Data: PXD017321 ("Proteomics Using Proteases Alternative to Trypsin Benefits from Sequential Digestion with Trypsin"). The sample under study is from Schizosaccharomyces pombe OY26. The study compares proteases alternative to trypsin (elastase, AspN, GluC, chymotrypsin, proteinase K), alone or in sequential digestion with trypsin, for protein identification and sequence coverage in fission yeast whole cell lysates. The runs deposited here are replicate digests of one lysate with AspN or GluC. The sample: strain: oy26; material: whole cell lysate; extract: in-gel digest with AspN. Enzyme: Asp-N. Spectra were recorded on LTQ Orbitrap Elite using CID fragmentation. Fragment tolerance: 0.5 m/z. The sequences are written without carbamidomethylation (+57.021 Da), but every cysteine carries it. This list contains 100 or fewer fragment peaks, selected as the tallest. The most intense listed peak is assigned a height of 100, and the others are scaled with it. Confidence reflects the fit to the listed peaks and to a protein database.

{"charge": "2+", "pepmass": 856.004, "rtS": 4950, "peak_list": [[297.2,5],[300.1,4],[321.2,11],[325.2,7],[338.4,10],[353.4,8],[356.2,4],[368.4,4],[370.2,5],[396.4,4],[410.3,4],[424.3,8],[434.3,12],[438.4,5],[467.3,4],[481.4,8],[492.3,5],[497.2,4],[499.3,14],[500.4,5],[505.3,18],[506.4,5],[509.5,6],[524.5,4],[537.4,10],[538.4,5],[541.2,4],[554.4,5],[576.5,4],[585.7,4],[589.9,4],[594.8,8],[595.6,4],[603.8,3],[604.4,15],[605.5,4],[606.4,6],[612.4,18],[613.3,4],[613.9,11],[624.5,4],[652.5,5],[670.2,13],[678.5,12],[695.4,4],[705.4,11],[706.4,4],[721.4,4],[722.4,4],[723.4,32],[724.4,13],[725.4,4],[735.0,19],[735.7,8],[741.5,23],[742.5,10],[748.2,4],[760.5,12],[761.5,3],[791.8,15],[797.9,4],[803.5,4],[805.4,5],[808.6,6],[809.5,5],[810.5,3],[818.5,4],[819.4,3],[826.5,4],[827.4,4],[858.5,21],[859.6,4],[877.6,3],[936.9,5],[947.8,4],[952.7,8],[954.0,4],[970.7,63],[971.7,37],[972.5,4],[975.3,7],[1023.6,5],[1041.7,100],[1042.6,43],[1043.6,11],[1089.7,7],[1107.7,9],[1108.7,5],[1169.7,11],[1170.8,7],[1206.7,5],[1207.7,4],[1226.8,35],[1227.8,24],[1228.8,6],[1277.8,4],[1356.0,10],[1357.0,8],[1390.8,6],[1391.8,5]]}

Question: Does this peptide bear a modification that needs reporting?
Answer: No.

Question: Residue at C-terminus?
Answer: Lysine, K.

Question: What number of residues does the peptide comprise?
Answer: 17 residues long.

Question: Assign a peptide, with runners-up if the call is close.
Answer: ELLEGKALPGVVALSSK
Probability correct: 0.95

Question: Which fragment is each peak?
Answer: y3 (321.2), y4 (434.3), y5 (505.3), y6 (604.4), y8 (760.5), y10 (970.7), y11 (1041.7), y12 (1169.7), y13 (1226.8), y13++ (613.9), y14 (1356.0), y14++ (678.5), y15++ (735.0), y16++ (791.8), b3 (356.2), b7 (741.5), b11 (1107.7), b12 (1206.7), b13 (1277.8), b14 (1390.8), y10-H2O (952.7), y11-H2O (1023.6), b4-H2O (467.3), b6-H2O (652.5), b7-H2O (723.4), b11-H2O (1089.7), a8 (826.5), y5 13C (506.4), y6 13C (605.5), y8 13C (761.5), y10 13C (971.7), y11 13C (1042.6), b11 13C (1108.7), y12 13C (1170.8), b12 13C (1207.7), y13 13C (1227.8), y14 13C (1357.0), b14 13C (1391.8)

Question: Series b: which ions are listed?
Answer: b3, b7, b11, b12, b13 and b14.

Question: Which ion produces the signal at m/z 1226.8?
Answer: The ion at m/z 1226.8 is y13, corresponding to the last 13 residues (GKALPGVVALSSK), charge 1+.

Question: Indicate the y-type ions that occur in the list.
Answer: y3, y4, y5, y6, y8, y10, y11, y12, y13, y14, y15 and y16.